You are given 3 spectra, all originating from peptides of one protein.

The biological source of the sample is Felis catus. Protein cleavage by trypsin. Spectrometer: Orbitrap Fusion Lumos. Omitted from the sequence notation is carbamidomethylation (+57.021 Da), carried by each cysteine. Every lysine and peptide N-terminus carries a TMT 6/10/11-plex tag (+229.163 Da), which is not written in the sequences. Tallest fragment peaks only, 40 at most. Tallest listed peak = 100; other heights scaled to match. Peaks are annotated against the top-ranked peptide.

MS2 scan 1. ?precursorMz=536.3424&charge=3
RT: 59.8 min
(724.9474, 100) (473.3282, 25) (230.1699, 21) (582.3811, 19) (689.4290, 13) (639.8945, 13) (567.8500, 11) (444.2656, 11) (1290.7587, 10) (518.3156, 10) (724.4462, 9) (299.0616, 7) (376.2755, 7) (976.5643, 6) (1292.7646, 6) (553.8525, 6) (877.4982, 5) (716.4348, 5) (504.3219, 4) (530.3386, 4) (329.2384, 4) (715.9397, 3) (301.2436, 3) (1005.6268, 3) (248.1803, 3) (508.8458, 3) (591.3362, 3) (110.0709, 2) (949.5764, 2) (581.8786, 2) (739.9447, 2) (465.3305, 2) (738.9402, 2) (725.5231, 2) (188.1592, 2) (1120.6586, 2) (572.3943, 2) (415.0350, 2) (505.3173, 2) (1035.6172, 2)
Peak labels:
mz,ion
473.3282,y2
230.1699,tag ion
582.3811,y6^2
639.8945,y7^2
567.8500,b6^2
444.2656,b2
518.3156,b5^2
376.2755,y1
530.3386,precursor-H2O^3
329.2384,b1
301.2436,a1
508.8458,y5^2
591.3362,b3
465.3305,y4^2
572.3943,y3
1035.6172,b5
Shortlist:
1. VDFSKVPK	firm

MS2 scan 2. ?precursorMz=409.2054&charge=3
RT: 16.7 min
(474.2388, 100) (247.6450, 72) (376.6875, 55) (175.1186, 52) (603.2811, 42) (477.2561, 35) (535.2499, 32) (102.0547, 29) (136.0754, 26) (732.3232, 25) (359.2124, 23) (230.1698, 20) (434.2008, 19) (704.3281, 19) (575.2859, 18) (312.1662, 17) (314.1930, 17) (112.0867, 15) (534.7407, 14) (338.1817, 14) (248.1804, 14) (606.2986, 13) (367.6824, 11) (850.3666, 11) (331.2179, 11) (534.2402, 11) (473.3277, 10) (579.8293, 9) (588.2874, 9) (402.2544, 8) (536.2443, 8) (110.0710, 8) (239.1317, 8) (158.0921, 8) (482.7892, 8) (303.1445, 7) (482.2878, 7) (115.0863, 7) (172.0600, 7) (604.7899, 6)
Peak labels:
mz,ion
474.2388,b2
247.6450,y3^2
376.6875,y5^2
175.1186,y1
603.2811,b3
477.2561,y3-NH3
102.0547,imm(E)
136.0754,imm(Y)
732.3232,b4
359.2124,b1
230.1698,tag ion
434.2008,y6^2
704.3281,a4
575.2859,a3
312.1662,y4^2
314.1930,y2-NH3
112.0867,imm(R-NH3)
606.2986,y4-NH3
367.6824,y5-H2O^2
850.3666,y6-NH3
331.2179,y2
239.1317,y3-NH3^2
158.0921,y1-NH3
Shortlist:
1. EDEEYRR	firm

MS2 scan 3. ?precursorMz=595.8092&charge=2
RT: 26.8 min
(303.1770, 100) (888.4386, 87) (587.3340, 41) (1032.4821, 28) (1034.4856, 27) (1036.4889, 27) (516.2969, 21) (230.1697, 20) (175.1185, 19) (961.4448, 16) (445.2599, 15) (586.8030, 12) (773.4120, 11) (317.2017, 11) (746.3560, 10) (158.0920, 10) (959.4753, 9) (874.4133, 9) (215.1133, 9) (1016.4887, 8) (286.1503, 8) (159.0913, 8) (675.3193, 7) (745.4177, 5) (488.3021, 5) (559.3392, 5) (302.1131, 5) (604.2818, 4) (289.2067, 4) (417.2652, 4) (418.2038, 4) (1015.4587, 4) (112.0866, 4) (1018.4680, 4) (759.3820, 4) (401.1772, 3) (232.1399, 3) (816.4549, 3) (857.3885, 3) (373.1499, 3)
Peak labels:
mz,ion
303.1770,y3
888.4386,b6
587.3340,b4
516.2969,b3
230.1697,tag ion
175.1185,y1
445.2599,b2
586.8030,precursor-H2O^2
773.4120,b5
317.2017,b1
746.3560,y7
158.0920,y1-NH3
959.4753,b7
874.4133,y8
215.1133,y2-NH3
1016.4887,b8
286.1503,y3-NH3
159.0913,imm(W)
675.3193,y6
745.4177,a5
488.3021,a3
559.3392,a4
302.1131,int(WD)
604.2818,y5
289.2067,a1
417.2652,a2
418.2038,y4
112.0866,imm(R-NH3)
401.1772,y4-NH3
232.1399,y2
857.3885,y8-NH3
373.1499,int(AWD)
Shortlist:
1. SQAAWDAGR	firm

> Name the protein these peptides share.
Acetyl-CoA acetyltransferase, mitochondrial (ACAT1, A0ABI7XE45).

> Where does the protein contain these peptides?
SQAAWDAGR (222-230), EDEEYRR (252-258), VDFSKVPK (259-266).

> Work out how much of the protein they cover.
Of the 427 residues in the protein, the peptides cover 24, or 6%.